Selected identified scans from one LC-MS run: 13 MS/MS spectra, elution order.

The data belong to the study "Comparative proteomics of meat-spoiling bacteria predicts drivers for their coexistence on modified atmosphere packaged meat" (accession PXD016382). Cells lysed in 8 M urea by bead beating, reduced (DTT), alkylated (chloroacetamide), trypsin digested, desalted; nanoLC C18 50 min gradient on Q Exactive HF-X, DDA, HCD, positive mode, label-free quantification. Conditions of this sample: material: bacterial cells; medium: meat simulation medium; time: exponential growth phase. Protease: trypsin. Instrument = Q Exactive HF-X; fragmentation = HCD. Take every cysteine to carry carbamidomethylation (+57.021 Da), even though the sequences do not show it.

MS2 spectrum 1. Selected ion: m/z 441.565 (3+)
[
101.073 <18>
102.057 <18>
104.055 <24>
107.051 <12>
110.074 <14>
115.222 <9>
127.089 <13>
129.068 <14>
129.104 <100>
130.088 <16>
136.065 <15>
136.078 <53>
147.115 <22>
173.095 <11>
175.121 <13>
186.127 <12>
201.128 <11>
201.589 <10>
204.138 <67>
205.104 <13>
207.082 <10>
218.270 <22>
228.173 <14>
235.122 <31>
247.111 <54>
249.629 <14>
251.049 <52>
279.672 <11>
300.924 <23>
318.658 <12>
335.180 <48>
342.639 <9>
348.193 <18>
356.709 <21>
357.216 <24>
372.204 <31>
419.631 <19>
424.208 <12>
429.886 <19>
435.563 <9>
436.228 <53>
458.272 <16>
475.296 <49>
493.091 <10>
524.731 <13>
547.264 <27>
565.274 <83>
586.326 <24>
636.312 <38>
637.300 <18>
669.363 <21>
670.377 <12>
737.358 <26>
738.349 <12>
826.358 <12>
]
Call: KVETQTAETMGK
Confidence in the match: 99%
Mods: none; Molecular formula: C54H95N15O21S; Bond coverage: 10 of 11; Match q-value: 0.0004; Taxon: Brochothrix thermosphacta
Marked peaks: imm(Q) (101.073), imm(E) (102.057), imm(M) (104.055), y(1)-H2O+ (129.104), y(1)-NH3+ (130.088), y(1)+ (147.115), y(2)-H2O+ (186.127), y(2)+ (204.138), b(2)+ (228.173), y(6)++ (318.658), y(3)+ (335.180), b(3)+ (357.216), y(8)-H2O++ (424.208), p-H2O+++ (435.563), y(4)+ (436.228), b(4)+ (458.272), y(5)-H2O+ (547.264), y(5)+ (565.274), b(5)+ (586.326), y(6)+ (636.312), b(6)-H2O+ (669.363), y(7)+ (737.358)

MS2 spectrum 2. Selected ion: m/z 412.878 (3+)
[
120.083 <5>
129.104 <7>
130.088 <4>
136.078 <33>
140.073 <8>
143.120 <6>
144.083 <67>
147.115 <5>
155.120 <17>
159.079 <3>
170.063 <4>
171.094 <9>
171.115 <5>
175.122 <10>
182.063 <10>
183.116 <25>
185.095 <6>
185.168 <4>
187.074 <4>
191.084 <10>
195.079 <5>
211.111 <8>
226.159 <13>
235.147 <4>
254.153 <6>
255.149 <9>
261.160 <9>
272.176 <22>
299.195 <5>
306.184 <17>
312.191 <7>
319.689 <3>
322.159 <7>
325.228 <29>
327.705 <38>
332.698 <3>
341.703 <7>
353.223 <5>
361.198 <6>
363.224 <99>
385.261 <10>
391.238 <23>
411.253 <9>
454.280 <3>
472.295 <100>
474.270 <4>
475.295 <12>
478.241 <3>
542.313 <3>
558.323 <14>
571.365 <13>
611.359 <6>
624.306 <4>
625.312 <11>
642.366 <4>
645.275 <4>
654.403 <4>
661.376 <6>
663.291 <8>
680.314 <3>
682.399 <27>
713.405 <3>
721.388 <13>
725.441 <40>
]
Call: ETDAVYFVHR
Confidence in the match: 90%
Mods: none; Molecular formula: C56H81N15O17; Bond coverage: 4 of 9; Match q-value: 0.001; Taxon: Brochothrix thermosphacta
Marked peaks: imm(F) (120.083), imm(Y) (136.078), y(1)+ (175.122), y(5)++ (361.198), y(3)+ (411.253), y(4)+ (558.323), y(5)+ (721.388)

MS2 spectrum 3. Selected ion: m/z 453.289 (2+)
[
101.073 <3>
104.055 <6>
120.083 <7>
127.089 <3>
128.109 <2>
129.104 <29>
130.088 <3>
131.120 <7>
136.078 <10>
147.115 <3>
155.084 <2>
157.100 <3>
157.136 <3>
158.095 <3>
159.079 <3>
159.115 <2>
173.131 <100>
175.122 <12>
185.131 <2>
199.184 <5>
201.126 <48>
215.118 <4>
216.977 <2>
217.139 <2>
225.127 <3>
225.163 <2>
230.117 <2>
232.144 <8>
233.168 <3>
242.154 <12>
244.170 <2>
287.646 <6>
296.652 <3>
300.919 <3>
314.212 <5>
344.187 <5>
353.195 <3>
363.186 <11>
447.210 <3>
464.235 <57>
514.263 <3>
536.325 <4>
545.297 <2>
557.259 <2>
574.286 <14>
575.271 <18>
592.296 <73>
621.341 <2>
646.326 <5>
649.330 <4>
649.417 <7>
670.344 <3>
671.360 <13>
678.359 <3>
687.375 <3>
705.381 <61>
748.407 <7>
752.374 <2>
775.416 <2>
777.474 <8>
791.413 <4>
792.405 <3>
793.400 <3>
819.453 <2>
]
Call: KQLFTLR
Confidence in the match: 85%
Mods: none; Molecular formula: C42H72N12O10; Bond coverage: 3 of 6; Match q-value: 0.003
Marked peaks: imm(F) (120.083), y(1)-NH3+ (158.095), y(1)+ (175.122), y(4)+ (536.325), y(6)+ (777.474)

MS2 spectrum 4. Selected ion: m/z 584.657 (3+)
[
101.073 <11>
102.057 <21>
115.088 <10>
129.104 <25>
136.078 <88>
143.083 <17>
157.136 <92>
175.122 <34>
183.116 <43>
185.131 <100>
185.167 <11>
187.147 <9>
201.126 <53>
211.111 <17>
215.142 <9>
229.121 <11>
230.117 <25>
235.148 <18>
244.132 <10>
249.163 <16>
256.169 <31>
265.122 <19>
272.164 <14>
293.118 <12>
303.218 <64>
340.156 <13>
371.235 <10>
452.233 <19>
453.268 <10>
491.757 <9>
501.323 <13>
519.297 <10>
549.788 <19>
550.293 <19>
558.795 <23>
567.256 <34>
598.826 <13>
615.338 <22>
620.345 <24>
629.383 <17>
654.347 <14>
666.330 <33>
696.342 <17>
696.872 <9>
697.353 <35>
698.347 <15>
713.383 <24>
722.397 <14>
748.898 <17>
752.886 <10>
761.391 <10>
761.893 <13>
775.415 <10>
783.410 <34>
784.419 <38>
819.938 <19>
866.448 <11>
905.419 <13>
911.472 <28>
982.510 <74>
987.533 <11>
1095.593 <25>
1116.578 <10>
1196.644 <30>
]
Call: LAAATQTIAQYTTDKR
Confidence in the match: 99%
Mods: none; Molecular formula: C75H126N22O26; Bond coverage: 13 of 15; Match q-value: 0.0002; Taxon: Brochothrix thermosphacta
Marked peaks: imm(Q) (101.073), AA-CO internal (115.088), imm(Y) (136.078), AA internal (143.083), a(2)+ (157.136), y(1)+ (175.122), b(2)+ (185.131), TI-CO internal (187.147), TI internal (215.142), TQ internal (230.117), DK internal (244.132), b(3)+ (256.169), YT internal (265.122), y(2)+ (303.218), y(8)++ (491.757), y(4)+ (519.297), y(10)++ (598.826), y(5)+ (620.345), y(11)-NH3++ (654.347), y(12)++ (713.383), y(13)++ (748.898), y(14)-H2O++ (775.415), y(6)+ (783.410), y(14)++ (784.419), y(15)++ (819.938), y(7)+ (911.472), y(8)+ (982.510), y(9)+ (1095.593), y(10)+ (1196.644)
Probable co-eluting peptide: EVEYIEDDKQNVIR (3+), giving b(2)+ (229.121), y(4)+ (501.323), y(5)+ (629.383), y(8)+ (987.533), y(9)+ (1116.578)

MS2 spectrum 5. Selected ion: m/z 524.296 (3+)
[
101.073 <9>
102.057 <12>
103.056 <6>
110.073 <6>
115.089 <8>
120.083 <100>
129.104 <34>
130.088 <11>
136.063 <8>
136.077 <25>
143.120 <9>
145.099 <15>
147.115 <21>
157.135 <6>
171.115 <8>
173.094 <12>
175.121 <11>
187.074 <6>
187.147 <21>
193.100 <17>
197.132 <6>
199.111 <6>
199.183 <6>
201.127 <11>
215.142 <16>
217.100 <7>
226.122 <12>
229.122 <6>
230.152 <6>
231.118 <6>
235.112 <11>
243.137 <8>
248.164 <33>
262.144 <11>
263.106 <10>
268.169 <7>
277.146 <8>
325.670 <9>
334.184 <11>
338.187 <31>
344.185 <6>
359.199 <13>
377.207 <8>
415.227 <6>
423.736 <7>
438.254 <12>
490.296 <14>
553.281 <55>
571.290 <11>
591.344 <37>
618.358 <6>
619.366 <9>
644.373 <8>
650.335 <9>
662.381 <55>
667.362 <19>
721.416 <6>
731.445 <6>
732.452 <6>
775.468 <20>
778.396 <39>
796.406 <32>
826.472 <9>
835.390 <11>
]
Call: EGLRDPQIATLETK
Confidence in the match: 99%
Mods: none; Molecular formula: C67H115N19O24; Bond coverage: 10 of 13; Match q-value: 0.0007; Taxon: Brochothrix thermosphacta
Marked peaks: imm(Q) (101.073), a(1)+ (102.057), y(1)-H2O+ (129.104), y(1)-NH3+ (130.088), GL-CO internal (143.120), AT-CO internal (145.099), y(1)+ (147.115), GL internal (171.115), AT internal (173.094), b(2)+ (187.074), TL-CO internal (187.147), TL-H2O internal (197.132), TL internal (215.142), PQ internal (226.122), y(2)-H2O+ (230.152), LE internal (243.137), y(2)+ (248.164), b(5)-H2O++ (277.146), b(6)-H2O++ (325.670), TLE internal (344.185), y(3)-H2O+ (359.199), y(3)+ (377.207), ATLE internal (415.227), b(4)-H2O+ (438.254), y(4)+ (490.296), b(5)-H2O+ (553.281), b(5)+ (571.290), y(5)+ (591.344), y(6)-H2O+ (644.373), b(6)-H2O+ (650.335), y(6)+ (662.381), y(13)++ (721.416), y(7)+ (775.468), b(7)-H2O+ (778.396), b(7)+ (796.406)

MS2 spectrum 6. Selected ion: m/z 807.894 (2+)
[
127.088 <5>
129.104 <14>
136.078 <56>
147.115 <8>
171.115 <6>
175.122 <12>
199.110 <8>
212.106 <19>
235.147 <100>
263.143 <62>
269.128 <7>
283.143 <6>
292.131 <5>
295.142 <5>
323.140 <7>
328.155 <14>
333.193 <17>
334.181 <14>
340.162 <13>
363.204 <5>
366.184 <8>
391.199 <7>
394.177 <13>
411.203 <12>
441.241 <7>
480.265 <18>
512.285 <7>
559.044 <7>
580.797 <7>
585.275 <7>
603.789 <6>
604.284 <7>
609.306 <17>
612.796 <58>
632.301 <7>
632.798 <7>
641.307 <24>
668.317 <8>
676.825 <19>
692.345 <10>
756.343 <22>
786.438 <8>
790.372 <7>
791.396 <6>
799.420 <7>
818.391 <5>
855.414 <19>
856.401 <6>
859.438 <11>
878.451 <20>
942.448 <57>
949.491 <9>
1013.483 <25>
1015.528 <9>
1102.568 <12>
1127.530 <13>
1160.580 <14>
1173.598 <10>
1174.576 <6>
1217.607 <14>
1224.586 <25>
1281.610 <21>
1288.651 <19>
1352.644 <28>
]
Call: YVAGPNASVM[Oxidation]EFGTR
Confidence in the match: 99%
Mods: oxidation on M10; Molecular formula: C70H107N19O23S; Bond coverage: 12 of 14; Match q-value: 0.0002
Marked peaks: imm(Y) (136.078), VA internal (171.115), y(1)+ (175.122), PN internal (212.106), a(2)+ (235.147), b(2)+ (263.143), GPN internal (269.128), PNA internal (283.143), y(3)+ (333.193), b(3)+ (334.181), b(4)+ (391.199), y(4)+ (480.265), y(11)-CH4SO++ (580.797), b(6)-NH3+ (585.275), y(11)-H2O++ (603.789), y(11)-NH3++ (604.284), y(5)+ (609.306), y(11)++ (612.796), y(12)-H2O++ (632.301), y(12)-NH3++ (632.798), y(12)++ (641.307), y(13)-NH3++ (668.317), y(13)++ (676.825), y(6)-CH4SO+ (692.345), y(6)+ (756.343), y(7)+ (855.414), b(9)+ (859.438), y(8)-CH4SO+ (878.451), y(8)+ (942.448), y(9)-CH4SO+ (949.491), y(9)+ (1013.483), y(10)+ (1127.530), y(11)-CH4SO+ (1160.580), y(12)-CH4SO+ (1217.607), y(11)+ (1224.586), y(12)+ (1281.610), y(13)-CH4SO+ (1288.651), y(13)+ (1352.644)
Probable co-eluting peptide: TPELASGVGQLNDGAGK (2+), giving y(1)+ (147.115), b(2)+ (199.110), b(3)+ (328.155), b(4)+ (441.241), y(11)+ (1015.528), y(12)+ (1102.568), y(13)+ (1173.598)

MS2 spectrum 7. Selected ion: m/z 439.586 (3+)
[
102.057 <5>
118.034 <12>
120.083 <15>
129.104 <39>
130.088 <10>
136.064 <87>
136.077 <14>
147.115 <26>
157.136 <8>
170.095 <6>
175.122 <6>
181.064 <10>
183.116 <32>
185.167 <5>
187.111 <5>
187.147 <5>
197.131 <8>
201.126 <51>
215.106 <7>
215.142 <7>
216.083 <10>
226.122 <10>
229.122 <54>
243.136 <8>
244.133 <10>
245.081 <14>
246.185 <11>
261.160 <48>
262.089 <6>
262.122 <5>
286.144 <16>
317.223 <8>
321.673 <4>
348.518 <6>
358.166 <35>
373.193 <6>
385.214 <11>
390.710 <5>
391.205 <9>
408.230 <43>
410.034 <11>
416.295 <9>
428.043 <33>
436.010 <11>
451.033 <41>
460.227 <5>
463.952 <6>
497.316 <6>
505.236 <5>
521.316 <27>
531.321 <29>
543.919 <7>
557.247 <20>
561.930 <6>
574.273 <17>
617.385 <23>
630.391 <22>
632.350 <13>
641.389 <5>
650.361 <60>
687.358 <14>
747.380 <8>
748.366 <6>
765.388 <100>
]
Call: KMAENIVDVAVK
Confidence in the match: 90%
Mods: none; Molecular formula: C57H101N15O18S; Bond coverage: 8 of 11; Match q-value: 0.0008
Marked peaks: imm(E) (102.057), y(1)-H2O+ (129.104), y(1)-NH3+ (130.088), y(1)+ (147.115), y(2)+ (246.185), y(3)+ (317.223), y(4)+ (416.295), b(4)+ (460.227), y(5)+ (531.321), b(5)-NH3+ (557.247), b(5)+ (574.273), y(6)+ (630.391), b(6)+ (687.358)

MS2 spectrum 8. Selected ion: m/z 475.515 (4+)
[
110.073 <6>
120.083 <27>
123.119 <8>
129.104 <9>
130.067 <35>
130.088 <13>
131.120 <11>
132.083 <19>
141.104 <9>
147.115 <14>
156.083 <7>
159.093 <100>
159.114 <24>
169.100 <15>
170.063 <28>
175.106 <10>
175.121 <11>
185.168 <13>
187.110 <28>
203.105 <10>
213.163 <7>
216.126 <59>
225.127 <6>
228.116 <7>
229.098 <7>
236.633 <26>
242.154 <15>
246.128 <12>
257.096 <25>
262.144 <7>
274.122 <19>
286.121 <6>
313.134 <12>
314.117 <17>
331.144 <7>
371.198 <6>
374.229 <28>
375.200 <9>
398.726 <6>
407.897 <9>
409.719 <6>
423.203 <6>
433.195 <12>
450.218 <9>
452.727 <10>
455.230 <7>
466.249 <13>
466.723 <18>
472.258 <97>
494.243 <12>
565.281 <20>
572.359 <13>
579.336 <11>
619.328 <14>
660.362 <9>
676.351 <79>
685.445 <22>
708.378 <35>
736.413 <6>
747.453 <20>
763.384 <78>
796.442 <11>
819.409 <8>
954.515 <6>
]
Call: DVHAAAIPAVSAPHLGSASK
Confidence in the match: 90%
Mods: none; Molecular formula: C83H135N25O26; Bond coverage: 8 of 19; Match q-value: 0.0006
Marked peaks: imm(H) (110.073), y(1)-H2O+ (129.104), y(1)-NH3+ (130.088), y(1)+ (147.115), a(2)+ (187.110), y(5)++ (225.127), y(8)++ (398.726), y(13)+++ (407.897), b(4)+ (423.203), a(5)+ (466.249), b(5)+ (494.243), b(6)+ (565.281), b(7)-H2O+ (660.362), y(8)+ (796.442), y(10)+ (954.515)

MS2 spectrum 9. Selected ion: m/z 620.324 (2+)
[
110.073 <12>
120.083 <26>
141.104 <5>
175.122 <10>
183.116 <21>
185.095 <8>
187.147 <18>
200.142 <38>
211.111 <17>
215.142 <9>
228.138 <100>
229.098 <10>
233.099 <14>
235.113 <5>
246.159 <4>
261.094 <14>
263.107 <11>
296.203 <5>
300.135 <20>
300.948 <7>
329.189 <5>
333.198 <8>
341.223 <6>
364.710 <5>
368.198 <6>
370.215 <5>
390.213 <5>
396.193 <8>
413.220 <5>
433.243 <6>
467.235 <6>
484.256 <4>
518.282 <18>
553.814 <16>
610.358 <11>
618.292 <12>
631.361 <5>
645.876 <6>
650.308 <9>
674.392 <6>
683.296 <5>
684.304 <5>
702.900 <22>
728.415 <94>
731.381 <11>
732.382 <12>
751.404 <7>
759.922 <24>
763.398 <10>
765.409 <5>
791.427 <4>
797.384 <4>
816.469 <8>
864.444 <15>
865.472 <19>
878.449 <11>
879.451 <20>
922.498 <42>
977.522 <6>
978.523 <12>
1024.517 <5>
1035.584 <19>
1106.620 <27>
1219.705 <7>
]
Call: FDITLSEGETK
Confidence in the match: 90%
Mods: none; Molecular formula: C54H86N12O21; Bond coverage: 4 of 10; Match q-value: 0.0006
Marked peaks: imm(F) (120.083), a(2)+ (235.113), b(2)+ (263.107), y(6)+ (650.308), y(7)+ (763.398), y(8)+ (864.444), y(9)+ (977.522)

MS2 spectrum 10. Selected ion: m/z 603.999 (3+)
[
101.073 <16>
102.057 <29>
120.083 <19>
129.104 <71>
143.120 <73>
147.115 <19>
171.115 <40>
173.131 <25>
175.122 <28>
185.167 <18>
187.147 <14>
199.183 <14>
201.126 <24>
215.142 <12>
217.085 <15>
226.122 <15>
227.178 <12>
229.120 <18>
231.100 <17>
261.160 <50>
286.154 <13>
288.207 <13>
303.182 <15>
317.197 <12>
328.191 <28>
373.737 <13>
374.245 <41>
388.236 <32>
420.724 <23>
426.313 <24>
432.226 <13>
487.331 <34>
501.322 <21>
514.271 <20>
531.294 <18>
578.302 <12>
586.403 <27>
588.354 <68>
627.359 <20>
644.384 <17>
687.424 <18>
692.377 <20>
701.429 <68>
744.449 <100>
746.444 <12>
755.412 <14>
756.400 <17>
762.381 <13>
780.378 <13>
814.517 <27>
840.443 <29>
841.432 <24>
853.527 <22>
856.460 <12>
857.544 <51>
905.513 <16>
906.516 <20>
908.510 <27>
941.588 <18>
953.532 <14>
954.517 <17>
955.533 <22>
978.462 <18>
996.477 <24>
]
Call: TPHELTTSEIDVLINK
Confidence in the match: 99%
Mods: none; Molecular formula: C79H132N20O28; Bond coverage: 8 of 15; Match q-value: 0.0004; Taxon: Brochothrix thermosphacta
Marked peaks: imm(E) (102.057), y(1)-H2O+ (129.104), y(1)+ (147.115), a(2)+ (171.115), y(2)+ (261.160), IDV internal (328.191), y(3)+ (374.245), y(4)+ (487.331), b(5)+ (578.302), y(5)+ (586.403), y(6)+ (701.429), b(7)-H2O+ (762.381), y(7)+ (814.517), b(9)-H2O+ (978.462), b(9)+ (996.477)

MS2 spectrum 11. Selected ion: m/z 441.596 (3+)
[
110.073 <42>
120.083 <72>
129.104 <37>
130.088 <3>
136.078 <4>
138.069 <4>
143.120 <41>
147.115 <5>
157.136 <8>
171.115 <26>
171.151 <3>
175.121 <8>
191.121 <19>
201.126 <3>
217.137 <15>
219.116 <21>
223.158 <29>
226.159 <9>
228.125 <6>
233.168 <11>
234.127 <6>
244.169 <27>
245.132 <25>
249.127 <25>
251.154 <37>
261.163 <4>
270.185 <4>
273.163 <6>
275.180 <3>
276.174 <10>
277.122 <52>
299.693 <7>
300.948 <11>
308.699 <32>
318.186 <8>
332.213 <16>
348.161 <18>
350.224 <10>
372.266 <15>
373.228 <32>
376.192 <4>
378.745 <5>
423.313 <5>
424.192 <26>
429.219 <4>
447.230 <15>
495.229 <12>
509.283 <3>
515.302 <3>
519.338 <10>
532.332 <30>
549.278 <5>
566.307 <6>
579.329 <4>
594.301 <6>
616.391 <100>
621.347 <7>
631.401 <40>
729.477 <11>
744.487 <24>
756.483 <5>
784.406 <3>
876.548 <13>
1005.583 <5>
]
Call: VAFEFIPFKPK
Confidence in the match: 99%
Mods: none; Molecular formula: C68H99N13O14; Bond coverage: 9 of 10; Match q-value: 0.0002
Marked peaks: imm(F) (120.083), y(1)-H2O+ (129.104), y(1)-NH3+ (130.088), a(2)+ (143.120), y(1)+ (147.115), b(2)+ (171.115), y(2)-H2O+ (226.159), y(2)+ (244.169), y(5)++ (308.699), b(3)+ (318.186), AFE internal (348.161), y(3)+ (372.266), PFK internal (373.228), FEF internal (424.192), b(4)-H2O+ (429.219), b(4)+ (447.230), AFEF internal (495.229), y(4)+ (519.338), a(5)+ (566.307), b(5)+ (594.301), y(5)+ (616.391), y(6)+ (729.477), y(7)+ (876.548), y(8)+ (1005.583)

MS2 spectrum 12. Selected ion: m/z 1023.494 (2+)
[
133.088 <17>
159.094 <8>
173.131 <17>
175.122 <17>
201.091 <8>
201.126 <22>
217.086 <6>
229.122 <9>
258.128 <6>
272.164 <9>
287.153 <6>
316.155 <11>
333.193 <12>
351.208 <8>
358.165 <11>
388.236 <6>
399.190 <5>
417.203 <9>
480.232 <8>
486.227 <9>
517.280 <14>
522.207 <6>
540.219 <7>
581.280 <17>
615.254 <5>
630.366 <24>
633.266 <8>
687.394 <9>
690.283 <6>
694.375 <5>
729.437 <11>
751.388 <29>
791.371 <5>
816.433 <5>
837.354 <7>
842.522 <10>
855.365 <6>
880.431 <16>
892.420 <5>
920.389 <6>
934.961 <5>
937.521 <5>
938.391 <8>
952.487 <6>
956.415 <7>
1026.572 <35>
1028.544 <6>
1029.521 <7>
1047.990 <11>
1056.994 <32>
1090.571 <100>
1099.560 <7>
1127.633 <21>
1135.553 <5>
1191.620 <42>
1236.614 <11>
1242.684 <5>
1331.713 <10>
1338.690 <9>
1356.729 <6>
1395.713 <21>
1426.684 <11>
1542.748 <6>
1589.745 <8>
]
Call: SLDTSM[Oxidation]GFTPLEGLTM[Oxidation]GTR
Confidence in the match: 99%
Mods: oxidation on M6 and oxidation on M16; Molecular formula: C85H140N22O32S2; Bond coverage: 14 of 18; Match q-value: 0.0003; Taxon: Brochothrix thermosphacta
Marked peaks: a(2)+ (173.131), y(1)+ (175.122), b(2)+ (201.126), DT internal (217.086), LD internal (229.122), GLT internal (272.164), b(3)+ (316.155), y(3)+ (333.193), b(4)-H2O+ (399.190), b(4)+ (417.203), y(4)+ (480.232), b(5)-H2O+ (486.227), y(5)+ (581.280), b(6)-H2O+ (633.266), b(7)-H2O+ (690.283), y(7)+ (751.388), b(8)-CH4SO+ (791.371), y(8)-CH4SO+ (816.433), b(8)-H2O+ (837.354), b(8)+ (855.365), y(8)+ (880.431), b(9)-CH4SO+ (892.420), b(9)+ (956.415), y(10)-CH4SO+ (1026.572), y(10)+ (1090.571), y(11)+ (1191.620), y(13)-CH4SO+ (1331.713), y(12)+ (1338.690), y(13)+ (1395.713), y(14)+ (1542.748)
Probable co-eluting peptide: AEIETM[Oxidation]NDGDILVLENVR (2+), giving b(2)+ (201.091), y(3)+ (388.236), y(4)+ (517.280), y(5)+ (630.366), y(6)+ (729.437), y(7)+ (842.522), y(11)+ (1242.684), y(12)+ (1356.729)

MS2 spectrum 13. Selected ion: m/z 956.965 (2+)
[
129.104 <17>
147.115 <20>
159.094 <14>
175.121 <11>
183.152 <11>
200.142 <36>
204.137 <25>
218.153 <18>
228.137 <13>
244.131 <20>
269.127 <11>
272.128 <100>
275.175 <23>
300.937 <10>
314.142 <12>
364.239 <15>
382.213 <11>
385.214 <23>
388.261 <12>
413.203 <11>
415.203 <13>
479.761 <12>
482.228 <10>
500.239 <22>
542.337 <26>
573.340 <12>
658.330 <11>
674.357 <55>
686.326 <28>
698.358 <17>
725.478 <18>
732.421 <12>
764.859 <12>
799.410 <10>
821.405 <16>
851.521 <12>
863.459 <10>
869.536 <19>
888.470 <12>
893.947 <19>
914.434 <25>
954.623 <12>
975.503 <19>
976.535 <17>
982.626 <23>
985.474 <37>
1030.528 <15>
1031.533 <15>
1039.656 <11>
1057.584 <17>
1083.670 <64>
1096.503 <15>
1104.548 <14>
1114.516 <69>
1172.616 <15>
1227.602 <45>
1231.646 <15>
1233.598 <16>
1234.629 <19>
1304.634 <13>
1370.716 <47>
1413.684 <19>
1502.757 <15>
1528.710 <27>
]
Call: DGVIDWIEASEHDDIAK
Confidence in the match: 99%
Mods: none; Molecular formula: C83H125N21O31; Bond coverage: 10 of 16; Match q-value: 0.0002; Taxon: Brochothrix thermosphacta
Marked peaks: y(1)-H2O+ (129.104), y(1)+ (147.115), imm(W) (159.094), y(2)-H2O+ (200.142), y(2)+ (218.153), a(3)+ (244.131), b(3)+ (272.128), b(4)+ (385.214), IDW internal (415.203), b(5)-H2O+ (482.228), b(5)+ (500.239), a(6)+ (658.330), b(6)+ (686.326), y(6)+ (698.358), y(13)++ (764.859), b(7)+ (799.410), y(14)++ (821.405), y(8)+ (914.434), y(9)+ (985.474), y(10)-H2O+ (1096.503), y(10)+ (1114.516), y(11)+ (1227.602), y(12)+ (1413.684), y(13)+ (1528.710)